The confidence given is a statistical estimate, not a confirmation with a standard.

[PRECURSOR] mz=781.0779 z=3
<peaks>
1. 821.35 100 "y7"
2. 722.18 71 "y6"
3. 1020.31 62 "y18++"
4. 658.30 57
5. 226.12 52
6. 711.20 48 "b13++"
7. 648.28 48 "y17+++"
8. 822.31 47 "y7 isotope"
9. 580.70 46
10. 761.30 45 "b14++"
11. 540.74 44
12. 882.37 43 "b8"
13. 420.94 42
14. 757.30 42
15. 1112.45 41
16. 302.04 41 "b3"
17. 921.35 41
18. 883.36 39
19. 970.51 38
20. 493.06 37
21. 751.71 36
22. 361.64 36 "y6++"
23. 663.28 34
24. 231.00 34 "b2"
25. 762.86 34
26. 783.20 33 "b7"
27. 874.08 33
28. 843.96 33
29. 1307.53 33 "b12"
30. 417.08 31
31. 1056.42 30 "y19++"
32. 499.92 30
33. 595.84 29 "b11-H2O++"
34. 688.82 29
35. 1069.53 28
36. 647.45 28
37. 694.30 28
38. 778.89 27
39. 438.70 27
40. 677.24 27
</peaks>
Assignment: TEAPLRDVPQTVNVVTAEVM(+15.99)R
Conf.: 90%
Modified residues: oxidation on M20
Chemical formula: C99H169N29O34S
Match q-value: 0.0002
Neutral mass: 2340.212 Da
Order not fixed by the main ion series: T1-E2, L5-D7, P9-V12, T16-R21

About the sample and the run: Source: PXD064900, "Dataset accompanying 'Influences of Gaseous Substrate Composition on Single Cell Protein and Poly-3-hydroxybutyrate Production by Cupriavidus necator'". Sample from Cupriavidus necator H16. Conditions of this sample: strain: H16 (ATCC 17699); material: cell pellet; medium: defined minimal medium DSM 55 modified. Digested with trypsin. Acquisition instrument: Orbitrap Fusion Lumos. Low-resolution MS/MS; allow 0.5 m/z on fragment masses.